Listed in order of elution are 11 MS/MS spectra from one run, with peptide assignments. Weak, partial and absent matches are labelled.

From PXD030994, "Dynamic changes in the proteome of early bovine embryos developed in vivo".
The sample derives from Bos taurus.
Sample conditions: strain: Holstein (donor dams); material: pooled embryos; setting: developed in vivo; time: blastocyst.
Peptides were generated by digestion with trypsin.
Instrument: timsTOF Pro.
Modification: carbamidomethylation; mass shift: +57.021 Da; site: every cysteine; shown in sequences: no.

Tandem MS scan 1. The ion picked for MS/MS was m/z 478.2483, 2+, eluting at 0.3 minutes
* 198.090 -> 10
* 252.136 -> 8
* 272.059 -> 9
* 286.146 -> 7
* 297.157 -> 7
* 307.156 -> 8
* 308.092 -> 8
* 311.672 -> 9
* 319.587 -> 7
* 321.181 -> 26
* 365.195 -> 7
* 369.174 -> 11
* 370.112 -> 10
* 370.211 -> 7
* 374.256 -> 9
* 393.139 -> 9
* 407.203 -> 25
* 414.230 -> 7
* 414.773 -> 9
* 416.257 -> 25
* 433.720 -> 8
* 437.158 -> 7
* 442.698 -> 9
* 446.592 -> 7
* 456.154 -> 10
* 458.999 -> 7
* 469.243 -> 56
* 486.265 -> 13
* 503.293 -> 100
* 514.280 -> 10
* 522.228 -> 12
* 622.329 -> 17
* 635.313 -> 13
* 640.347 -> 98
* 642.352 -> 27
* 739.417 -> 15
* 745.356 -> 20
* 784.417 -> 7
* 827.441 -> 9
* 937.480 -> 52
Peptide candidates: {"ESVHSIQR": "99%"}
Modified residues: none | Calculated mass: 954.4883 Da | Cleavages seen: 4 of 7 | Measured neutral mass: 954.482 Da
What each peak is:
- 503.293: y4
- 640.347: y5
- 469.243: prec-H2O 2+
- 416.257: y3
- 739.417: y6
- 635.313: b6-H2O
- 486.265: y4-NH3
- 522.228: b5-H2O
- 311.672: y5-H2O 2+
- 370.211: y6 2+
- 286.146: y2-NH3

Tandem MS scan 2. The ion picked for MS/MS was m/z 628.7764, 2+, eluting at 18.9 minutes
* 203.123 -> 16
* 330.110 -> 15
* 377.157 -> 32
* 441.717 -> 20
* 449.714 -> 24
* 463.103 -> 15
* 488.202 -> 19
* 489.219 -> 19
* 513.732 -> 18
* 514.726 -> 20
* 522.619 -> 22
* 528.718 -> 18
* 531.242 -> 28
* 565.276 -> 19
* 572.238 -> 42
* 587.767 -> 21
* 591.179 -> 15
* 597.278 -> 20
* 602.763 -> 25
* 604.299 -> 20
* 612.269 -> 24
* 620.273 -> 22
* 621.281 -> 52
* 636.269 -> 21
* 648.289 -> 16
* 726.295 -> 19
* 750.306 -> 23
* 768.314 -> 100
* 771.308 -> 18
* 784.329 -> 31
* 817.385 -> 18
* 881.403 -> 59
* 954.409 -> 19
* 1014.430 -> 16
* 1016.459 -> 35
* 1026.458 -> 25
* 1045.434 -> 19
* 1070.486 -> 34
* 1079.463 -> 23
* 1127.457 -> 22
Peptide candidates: {"LDM[+15.9949]LM[+15.9949]ETESR": "99%"}
Modified residues: oxidation on M3 and oxidation on M5 | Calculated mass: 1255.5424 Da | Cleavages seen: 5 of 9 | Measured neutral mass: 1255.538 Da
What each peak is:
- 768.314: y6
- 881.403: y7
- 621.281: y5
- 572.238: y9 2+
- 750.306: y6-H2O
- 1079.463: y9-CH4SO
- 620.273: prec-NH3 2+
- 636.269: b5
- 514.726: y8 2+

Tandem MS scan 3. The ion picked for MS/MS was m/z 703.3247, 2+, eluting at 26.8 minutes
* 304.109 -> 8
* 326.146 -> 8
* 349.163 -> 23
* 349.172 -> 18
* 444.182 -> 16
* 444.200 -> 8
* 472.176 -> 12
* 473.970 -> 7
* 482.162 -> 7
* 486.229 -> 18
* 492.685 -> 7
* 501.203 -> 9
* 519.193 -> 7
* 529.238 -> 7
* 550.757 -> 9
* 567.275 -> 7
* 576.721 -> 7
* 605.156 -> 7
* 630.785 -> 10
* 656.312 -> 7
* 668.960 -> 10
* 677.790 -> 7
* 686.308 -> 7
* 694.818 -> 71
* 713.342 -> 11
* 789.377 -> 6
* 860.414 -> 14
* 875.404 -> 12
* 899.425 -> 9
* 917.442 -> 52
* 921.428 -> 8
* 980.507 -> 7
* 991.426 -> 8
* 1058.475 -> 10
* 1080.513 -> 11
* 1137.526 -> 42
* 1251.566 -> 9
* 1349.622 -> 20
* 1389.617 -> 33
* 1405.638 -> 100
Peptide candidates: {"GPNGYGFNLHSDK": "99%"}
Modified residues: none | Calculated mass: 1404.6422 Da | Cleavages seen: 8 of 12 | Measured neutral mass: 1404.635 Da
What each peak is:
- 1405.638: prec
- 694.818: prec-NH3 2+
- 917.442: y8
- 1137.526: y10
- 349.172: y3
- 486.229: y4
- 860.414: y7
- 472.176: b5-NH3
- 713.342: y6
- 1080.513: y9
- 1251.566: y11
- 899.425: y8-H2O
- 326.146: b4
- 529.238: b10 2+

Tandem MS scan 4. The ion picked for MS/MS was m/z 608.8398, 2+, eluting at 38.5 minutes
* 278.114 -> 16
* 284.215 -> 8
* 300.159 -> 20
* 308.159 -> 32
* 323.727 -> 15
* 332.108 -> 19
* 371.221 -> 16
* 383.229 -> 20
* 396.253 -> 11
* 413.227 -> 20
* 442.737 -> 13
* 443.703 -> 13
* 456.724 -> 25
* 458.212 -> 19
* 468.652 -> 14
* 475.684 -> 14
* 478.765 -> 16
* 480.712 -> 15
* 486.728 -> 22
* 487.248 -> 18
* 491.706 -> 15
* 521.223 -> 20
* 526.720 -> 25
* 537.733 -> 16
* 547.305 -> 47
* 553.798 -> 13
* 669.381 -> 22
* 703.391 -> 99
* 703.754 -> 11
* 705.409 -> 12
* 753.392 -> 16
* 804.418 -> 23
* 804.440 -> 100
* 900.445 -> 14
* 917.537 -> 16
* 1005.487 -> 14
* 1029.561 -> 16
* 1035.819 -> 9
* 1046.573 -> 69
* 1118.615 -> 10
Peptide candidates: {"VAEITGVVETAK": "90%"}
Modified residues: none | Calculated mass: 1215.6711 Da | Cleavages seen: 5 of 11 | Measured neutral mass: 1215.665 Da
What each peak is:
- 804.440: y8
- 703.391: y7
- 1046.573: y10
- 547.305: y5
- 300.159: b3
- 917.537: y9
- 1029.561: y10-NH3

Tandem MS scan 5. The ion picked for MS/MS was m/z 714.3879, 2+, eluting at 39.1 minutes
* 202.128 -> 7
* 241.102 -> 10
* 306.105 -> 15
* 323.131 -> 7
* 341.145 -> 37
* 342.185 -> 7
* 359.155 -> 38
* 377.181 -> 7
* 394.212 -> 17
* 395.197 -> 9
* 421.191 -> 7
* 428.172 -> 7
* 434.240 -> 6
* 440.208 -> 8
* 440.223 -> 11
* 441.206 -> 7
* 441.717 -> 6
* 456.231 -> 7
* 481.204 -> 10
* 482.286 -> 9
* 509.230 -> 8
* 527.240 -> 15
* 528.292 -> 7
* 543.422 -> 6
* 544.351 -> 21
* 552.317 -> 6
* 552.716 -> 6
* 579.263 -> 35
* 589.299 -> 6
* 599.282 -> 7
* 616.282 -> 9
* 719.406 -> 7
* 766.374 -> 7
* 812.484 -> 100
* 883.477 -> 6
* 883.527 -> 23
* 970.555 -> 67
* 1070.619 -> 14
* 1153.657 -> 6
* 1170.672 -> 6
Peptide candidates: {"EQTVSAPATPLVSK": "90%"}
Modified residues: none | Calculated mass: 1426.7668 Da | Cleavages seen: 5 of 13 | Measured neutral mass: 1426.761 Da
What each peak is:
- 812.484: y8
- 970.555: y10
- 359.155: b3
- 341.145: b3-H2O
- 883.527: y9
- 527.240: b5-H2O
- 440.208: b4-H2O
- 766.374: b8-H2O
- 1170.672: y12

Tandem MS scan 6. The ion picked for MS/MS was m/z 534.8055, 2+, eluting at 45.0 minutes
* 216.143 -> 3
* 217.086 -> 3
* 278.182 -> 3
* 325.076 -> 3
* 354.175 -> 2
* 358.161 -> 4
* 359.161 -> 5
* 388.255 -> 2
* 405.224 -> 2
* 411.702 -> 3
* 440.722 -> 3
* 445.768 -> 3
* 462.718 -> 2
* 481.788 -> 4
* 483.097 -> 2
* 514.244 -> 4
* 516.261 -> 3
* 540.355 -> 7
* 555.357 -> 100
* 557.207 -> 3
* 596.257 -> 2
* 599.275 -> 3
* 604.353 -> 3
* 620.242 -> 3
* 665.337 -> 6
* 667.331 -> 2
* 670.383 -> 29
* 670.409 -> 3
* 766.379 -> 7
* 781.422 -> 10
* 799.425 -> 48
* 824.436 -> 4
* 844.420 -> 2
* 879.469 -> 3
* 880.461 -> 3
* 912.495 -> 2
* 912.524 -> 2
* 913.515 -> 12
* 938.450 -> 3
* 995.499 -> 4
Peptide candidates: {"GVIEDPALVR": "90%"}
Modified residues: none | Calculated mass: 1067.5975 Da | Cleavages seen: 3 of 9 | Measured neutral mass: 1067.596 Da
What each peak is:
- 555.357: y5
- 799.425: y7
- 670.383: y6
- 781.422: y7-H2O
- 514.244: b5
- 358.161: int(IED)
- 278.182: y5 2+

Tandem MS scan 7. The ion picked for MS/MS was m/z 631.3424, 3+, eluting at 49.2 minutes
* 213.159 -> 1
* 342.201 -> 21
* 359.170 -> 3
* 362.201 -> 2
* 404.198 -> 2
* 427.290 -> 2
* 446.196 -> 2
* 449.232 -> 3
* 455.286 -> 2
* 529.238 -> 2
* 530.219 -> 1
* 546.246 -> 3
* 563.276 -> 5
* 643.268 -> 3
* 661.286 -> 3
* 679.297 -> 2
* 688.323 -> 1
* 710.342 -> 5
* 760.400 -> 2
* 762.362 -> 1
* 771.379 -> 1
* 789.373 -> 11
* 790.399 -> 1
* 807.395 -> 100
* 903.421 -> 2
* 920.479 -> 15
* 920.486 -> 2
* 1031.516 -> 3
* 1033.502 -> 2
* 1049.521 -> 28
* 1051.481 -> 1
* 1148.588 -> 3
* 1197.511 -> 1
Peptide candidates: no confident match
Measured neutral mass: 1891.005 Da
Seems to contain ions of: IVEIPFNSTNK, charge 2, m/z 631.34; its peaks: b2 213.159, b3 342.201, y3 362.201, y4 449.232, b4 455.286, y5 563.276, y6 710.342, y7 807.395, y8 920.486, y9 1049.521, y10 1148.588

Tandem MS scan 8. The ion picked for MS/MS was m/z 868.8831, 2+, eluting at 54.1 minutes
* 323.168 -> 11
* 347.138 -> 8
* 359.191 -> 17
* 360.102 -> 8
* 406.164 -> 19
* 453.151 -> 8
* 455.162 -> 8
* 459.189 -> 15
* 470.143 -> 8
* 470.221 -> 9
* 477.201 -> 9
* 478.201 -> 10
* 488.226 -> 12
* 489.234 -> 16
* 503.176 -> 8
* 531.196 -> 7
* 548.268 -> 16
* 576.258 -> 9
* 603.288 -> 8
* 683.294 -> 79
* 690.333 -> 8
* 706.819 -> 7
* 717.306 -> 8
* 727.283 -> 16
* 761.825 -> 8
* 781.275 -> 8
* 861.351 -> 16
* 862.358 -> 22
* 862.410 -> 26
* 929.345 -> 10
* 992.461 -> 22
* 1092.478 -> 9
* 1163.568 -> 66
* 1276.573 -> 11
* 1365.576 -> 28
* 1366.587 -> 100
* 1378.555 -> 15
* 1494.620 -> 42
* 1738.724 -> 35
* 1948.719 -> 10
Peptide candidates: {"ELEPEM[+15.9949]EFEVEPDK": "90%"}
Modified residues: oxidation on M6 | Calculated mass: 1735.7498 Da | Cleavages seen: 5 of 13 | Measured neutral mass: 1735.752 Da
What each peak is:
- 683.294: y11 2+
- 1494.620: y12
- 1365.576: y11
- 992.461: y8
- 359.191: y3
- 727.283: b6-H2O
- 1378.555: b11
- 488.226: y4
- 470.221: y4-H2O
- 503.176: int(EPEM[+15.9949])

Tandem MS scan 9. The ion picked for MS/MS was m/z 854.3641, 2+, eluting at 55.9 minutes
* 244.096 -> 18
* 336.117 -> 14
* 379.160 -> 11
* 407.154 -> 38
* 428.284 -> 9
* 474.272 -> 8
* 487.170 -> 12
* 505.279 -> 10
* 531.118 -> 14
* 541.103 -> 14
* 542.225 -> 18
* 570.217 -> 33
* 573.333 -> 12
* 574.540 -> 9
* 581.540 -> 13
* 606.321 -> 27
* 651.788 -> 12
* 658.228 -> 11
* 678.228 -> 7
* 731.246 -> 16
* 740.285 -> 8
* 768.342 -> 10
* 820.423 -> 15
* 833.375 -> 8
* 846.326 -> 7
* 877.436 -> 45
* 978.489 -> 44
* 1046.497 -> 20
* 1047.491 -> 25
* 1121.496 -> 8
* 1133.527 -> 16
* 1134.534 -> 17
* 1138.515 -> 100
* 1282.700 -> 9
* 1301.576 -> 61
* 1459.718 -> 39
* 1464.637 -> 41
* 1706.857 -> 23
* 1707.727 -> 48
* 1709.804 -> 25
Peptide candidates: {"GDAYYCTGDVTAWTK": "99%"}
Modified residues: only the fixed ones | Calculated mass: 1706.7246 Da | Cleavages seen: 9 of 14 | Measured neutral mass: 1706.714 Da
What each peak is:
- 1138.515: y10
- 1301.576: y11
- 1707.727: prec
- 877.436: y8
- 978.489: y9
- 1464.637: y12
- 407.154: b4
- 570.217: b5
- 606.321: y5
- 542.225: a5
- 820.423: y7
- 379.160: a4
- 768.342: y13 2+
- 505.279: y4
- 1121.496: y10-NH3
Probably co-isolated: VFVGGLSPDTSEEQIK, charge 2, m/z 853.43; its peaks: b6 573.333, y9 1046.497, y10 1133.527, y14 1459.718

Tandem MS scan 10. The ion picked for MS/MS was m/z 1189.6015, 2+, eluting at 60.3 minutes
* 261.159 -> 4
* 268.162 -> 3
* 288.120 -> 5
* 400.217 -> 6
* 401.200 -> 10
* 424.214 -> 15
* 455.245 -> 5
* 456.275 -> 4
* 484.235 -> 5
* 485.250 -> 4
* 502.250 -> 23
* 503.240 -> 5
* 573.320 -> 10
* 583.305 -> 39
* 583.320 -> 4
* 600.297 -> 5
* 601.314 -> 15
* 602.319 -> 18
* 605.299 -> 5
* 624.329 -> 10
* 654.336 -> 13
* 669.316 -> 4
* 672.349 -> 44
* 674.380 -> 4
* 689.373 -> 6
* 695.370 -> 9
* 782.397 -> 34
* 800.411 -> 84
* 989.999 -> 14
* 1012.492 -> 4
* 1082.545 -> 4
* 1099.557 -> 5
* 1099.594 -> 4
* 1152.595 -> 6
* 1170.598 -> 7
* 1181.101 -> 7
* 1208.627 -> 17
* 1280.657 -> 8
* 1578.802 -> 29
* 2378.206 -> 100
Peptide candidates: {"DTAITVAQPTTAPVTESATVYNK": "99%"}
Modified residues: none | Calculated mass: 2377.2013 Da | Cleavages seen: 14 of 22 | Measured neutral mass: 2377.188 Da
What each peak is:
- 2378.206: prec
- 800.411: b8
- 672.349: b7
- 583.305: b6-H2O
- 782.397: y7
- 1578.802: y15
- 502.250: b5
- 1208.627: y11
- 601.314: b6
- 424.214: y3
- 654.336: b7-H2O
- 401.200: b4
- 624.329: y5
- 573.320: a6
- 695.370: y6
- 1170.598: b12
- 1181.101: prec-NH3 2+
- 1152.595: b12-H2O
- 400.217: int(TVAQ)
- 484.235: b5-H2O
- 1099.557: b11
- 288.120: b3
- 1012.492: y9
- 1082.545: b11-NH3
- 261.159: y2

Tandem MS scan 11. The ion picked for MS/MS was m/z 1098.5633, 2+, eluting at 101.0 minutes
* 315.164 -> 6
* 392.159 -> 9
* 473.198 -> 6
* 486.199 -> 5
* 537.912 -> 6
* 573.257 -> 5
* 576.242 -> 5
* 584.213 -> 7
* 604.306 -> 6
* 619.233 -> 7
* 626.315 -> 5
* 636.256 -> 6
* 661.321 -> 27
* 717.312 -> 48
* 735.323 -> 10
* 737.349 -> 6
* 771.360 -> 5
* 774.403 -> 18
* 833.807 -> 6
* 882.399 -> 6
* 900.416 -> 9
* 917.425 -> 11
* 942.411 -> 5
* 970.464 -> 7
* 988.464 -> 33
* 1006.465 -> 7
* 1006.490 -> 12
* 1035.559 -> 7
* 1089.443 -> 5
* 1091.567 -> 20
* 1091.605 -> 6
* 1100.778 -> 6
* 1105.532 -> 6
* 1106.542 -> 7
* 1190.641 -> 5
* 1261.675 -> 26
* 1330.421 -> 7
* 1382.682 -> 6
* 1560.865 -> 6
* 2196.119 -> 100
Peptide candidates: {"GSFDQTVSLAVGFILGSAAAER": "90%"}
Modified residues: none | Calculated mass: 2195.1222 Da | Cleavages seen: 8 of 21 | Measured neutral mass: 2195.112 Da
What each peak is:
- 2196.119: prec
- 717.312: b7-H2O
- 988.464: b10-H2O
- 661.321: y7
- 1261.675: y13
- 1091.567: y11
- 774.403: y8
- 1006.490: b10
- 917.425: b9-H2O
- 735.323: b7
- 619.233: b6-NH3
- 1106.542: b11 iso1
- 1105.532: b11
- 604.306: y6
- 636.256: b6
- 1560.865: y16
- 1190.641: y12